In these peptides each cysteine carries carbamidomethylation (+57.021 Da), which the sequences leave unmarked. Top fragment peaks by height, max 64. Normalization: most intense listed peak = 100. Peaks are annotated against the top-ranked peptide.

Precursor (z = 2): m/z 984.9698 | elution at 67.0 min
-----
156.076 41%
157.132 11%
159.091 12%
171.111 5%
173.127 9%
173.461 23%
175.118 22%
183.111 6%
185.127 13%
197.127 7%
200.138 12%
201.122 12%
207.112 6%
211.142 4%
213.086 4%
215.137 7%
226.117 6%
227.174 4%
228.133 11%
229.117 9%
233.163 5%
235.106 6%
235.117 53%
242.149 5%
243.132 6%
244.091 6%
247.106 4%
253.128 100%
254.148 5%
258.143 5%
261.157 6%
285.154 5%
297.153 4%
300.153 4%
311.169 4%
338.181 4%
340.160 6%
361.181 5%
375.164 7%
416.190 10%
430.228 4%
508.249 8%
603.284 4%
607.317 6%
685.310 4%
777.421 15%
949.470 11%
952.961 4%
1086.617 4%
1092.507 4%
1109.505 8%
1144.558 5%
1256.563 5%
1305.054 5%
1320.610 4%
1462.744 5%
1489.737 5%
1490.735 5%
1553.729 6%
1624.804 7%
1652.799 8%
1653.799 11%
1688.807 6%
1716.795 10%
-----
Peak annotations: y(1) 156.076; y(2)-H2O 235.117; y(2) 253.128; internal-DIA 300.153; y(3) 416.190; b(11)++ 685.310; precursor-CH4SO++ 952.961; b(9) 1092.507; b(13)-CH4SO 1489.737; b(13)-CH4SO isotope 1490.735; b(13) 1553.729; b(14)-CH4SO 1652.799; b(14)-CH4SO isotope 1653.799; a(14) 1688.807; b(14) 1716.795
First choice: DRDIAM[+15.9949]VFQNYALYPH - favoured, 70%
Observed mass: 1967.925 Da

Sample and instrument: Experimental condition: organism: mouse gut microbiome with Escherichia coli spike-in; material: feces peptides spiked with E. coli peptides; treatment: 13C-labeled E. coli peptide spike-in; dose: 50 atom% 13C. Proteins were digested with trypsin. The spectra come from Orbitrap Fusion, and fragmentation was by HCD.